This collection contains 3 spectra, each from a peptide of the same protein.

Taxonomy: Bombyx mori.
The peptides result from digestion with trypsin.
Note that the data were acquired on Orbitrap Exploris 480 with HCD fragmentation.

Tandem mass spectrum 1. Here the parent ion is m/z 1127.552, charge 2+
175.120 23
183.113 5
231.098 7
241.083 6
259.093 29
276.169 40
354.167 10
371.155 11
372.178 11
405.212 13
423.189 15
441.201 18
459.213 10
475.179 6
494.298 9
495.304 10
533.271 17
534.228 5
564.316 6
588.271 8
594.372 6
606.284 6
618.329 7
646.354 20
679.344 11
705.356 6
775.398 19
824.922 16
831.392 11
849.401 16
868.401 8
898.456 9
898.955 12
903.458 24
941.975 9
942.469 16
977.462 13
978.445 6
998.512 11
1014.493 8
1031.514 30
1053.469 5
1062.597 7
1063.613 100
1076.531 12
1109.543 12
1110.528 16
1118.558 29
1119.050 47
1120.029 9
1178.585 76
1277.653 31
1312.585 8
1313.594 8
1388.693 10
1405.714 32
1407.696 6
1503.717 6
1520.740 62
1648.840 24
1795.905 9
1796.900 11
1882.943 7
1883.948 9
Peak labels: y1 +R 175.120 | y2 +T 276.169 | y3 +E 405.212 | y4 +Q 533.271 | y5 +L 646.354 | y6 +E 775.398 | y7 +Q 903.458 | y8 +Q 1031.514 | y9 +F 1178.585 | y10 +V 1277.653 | y11 +Q 1405.714 | y12 +D 1520.740 | y13 +K 1648.840 | y13^2 824.922 | y14 +F 1795.905 | y14^2 898.456 | y15 +S 1882.943 | y15^2 941.975 | y16^2 +L 998.512 | b2 +EE 259.093 | b3 +L 372.178 | b4 +S 459.213 | b5 +F 606.284 | b7 +KD 849.401 | b8 +Q 977.462 | b9 +V 1076.531 | y8-17 1014.493 | y11-17 1388.693 | y12-17 1503.717 | b2-18 241.083 | b3-18 354.167 | b4-18 441.201 | b5-18 588.271 | b7-18 831.392 | a2 231.098 | prec-18^2 1118.558 | prec-17^2 1119.050 | y14^2 isotope 898.955 | y15^2 isotope 942.469 | y14 isotope 1796.900 | y15 isotope 1883.948
Sequence: EELSFKDQVFQQELQETR (almost certain, 99%)

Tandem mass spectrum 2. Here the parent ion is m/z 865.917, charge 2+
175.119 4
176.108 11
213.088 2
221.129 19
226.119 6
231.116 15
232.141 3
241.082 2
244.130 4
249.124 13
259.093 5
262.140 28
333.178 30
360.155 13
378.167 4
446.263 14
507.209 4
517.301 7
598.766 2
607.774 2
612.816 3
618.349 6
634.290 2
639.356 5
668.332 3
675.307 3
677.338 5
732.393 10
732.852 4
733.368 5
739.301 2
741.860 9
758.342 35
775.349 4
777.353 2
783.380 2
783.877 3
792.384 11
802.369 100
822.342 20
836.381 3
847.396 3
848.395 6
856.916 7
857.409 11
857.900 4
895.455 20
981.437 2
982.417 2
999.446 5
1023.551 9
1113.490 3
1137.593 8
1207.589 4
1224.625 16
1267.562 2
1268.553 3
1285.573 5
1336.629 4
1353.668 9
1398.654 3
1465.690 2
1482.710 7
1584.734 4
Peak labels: y2 +DK 262.140 | y3 +A 333.178 | y4 +L 446.263 | y5 +A 517.301 | y6 +T 618.349 | y7 +N 732.393 | y8 +Y 895.455 | y9 +K 1023.551 | y10 +N 1137.593 | y11 +S 1224.625 | y11^2 612.816 | y12 +E 1353.668 | y12^2 677.338 | y13 +E 1482.710 | y13^2 741.860 | y14^2 +T 792.384 | b2 +FT 249.124 | b3 +E 378.167 | b4 +E 507.209 | b7 +SNK 836.381 | b8 +Y 999.446 | b9 +N 1113.490 | b10^2 +T 607.774 | b11 +A 1285.573 | b12 +L 1398.654 | b14 +AD 1584.734 | y2-18 244.130 | y11-17 1207.589 | y12-18^2 668.332 | y13-17 1465.690 | y13-18^2 732.852 | y14-18^2 783.380 | y14-17^2 783.877 | b2-18 231.116 | b3-18 360.155 | b8-18 981.437 | b8-17 982.417 | b10-18^2 598.766 | b11-18 1267.562 | b11-17 1268.553 | b11-18^2 634.290 | a2 221.129 | prec-18^2 856.916 | prec-17^2 857.409 | EE-18 internal 241.082 | EE internal 259.093
Sequence: FTEESNKYNTALADK (almost certain, 99%)

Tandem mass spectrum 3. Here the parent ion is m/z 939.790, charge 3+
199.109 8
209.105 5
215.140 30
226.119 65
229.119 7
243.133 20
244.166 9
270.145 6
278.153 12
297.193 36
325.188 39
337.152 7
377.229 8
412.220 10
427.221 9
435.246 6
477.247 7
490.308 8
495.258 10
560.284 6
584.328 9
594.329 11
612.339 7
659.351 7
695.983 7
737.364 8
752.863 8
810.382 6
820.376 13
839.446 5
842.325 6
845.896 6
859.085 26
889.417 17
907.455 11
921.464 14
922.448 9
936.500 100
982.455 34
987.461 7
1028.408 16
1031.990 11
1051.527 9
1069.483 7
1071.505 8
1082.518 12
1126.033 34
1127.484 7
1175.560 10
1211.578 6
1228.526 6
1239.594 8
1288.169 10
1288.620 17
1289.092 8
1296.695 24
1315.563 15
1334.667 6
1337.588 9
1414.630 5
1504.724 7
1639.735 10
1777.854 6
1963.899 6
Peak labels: y2 +MK 278.153 | y4 +IV 490.308 | y7 +PHD 839.446 | y8 +P 936.500 | y9 +D 1051.527 | y14 1504.724 | y14^2 752.863 | y15^2 +D 810.382 | y16^2 +A 845.896 | y17^2 +S 889.417 | y18 +W 1963.899 | y18^2 982.455 | y19^2 +V 1031.990 | y20^2 +T 1082.518 | y21^2 +S 1126.033 | y22^2 +V 1175.560 | y24^2 +GA 1239.594 | y25^3 +P 859.085 | b2 +LE 243.133 | a2 215.140 | PGA internal 226.119 | PGAV internal 325.188 | PGAVS internal 412.220 | PPHDI internal 560.284 | PPHDIV internal 659.351
Sequence: LEPGAVSTVWSADTGASHDPPHDIVMK (almost certain, 99%)

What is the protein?
Lamin Dm0 (101743323, A0A8R1WPW6).

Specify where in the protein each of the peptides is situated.
FTEESNKYNTALADK (170-184), EELSFKDQVFQQELQETR (231-248), LEPGAVSTVWSADTGASHDPPHDIVMK (529-555).

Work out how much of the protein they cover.
10% of the protein: 60 of 620 residues.